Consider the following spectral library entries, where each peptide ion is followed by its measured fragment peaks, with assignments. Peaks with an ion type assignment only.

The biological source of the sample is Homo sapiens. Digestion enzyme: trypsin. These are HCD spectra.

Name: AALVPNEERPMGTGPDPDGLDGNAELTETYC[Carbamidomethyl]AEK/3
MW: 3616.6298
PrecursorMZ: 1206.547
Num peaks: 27
115.0863 2 a2
129.1021 3 y1-H2O
143.0811 8 b2
147.1123 4 y1
256.1648 100 b3
310.2115 1 internal-LVP
327.2381 25 a4
347.1930 1 y3
355.2331 19 b4
507.2207 6 y4
670.2798 3 y5
771.3334 7 y6
900.3715 2 y7
980.5087 4 b9
991.9357 7 y18²⁺
1001.4169 6 y8
1089.4673 5 y20-NH3²⁺
1114.5074 7 y9
1208.5991 1 b11
1243.5435 4 y10
1314.5874 2 y11
1485.6381 6 y13
1583.6643 1 y29²⁺
1600.6617 2 y14
1623.6814 5 y30-NH3²⁺
1632.2107 12 y30²⁺
1635.7551 4 b16
Conf.: 99%

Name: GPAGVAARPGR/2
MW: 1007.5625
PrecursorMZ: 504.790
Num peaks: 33
112.0875 6 immonium R-NH3
127.0869 83 a2
155.0817 100 b2
169.0979 8 internal-PA
175.1193 70 y1
198.1241 12 a3
208.1081 10 b3-H2O
226.1195 52 b3
255.1452 7 a4
283.1409 41 b4
312.1673 12 y3-NH3
314.1866 10 y6²⁺
329.1940 80 y3
354.2151 75 a5
382.2091 36 b5
392.2323 47 y8²⁺
427.7522 25 y9²⁺
453.2498 7 b6
468.2668 10 y4-NH3
476.2757 39 y10²⁺
495.7870 59 prec-H2O²⁺
539.3051 34 y5-NH3
556.3324 24 y5
610.3441 97 y6-NH3
627.3688 74 y6
680.3871 57 b8
709.4122 23 y7-NH3
726.4404 12 y7
766.4371 63 y8-NH3
783.4574 39 y8
834.4584 28 b10
837.4669 40 y9-NH3
854.4968 44 y9
Conf.: 99%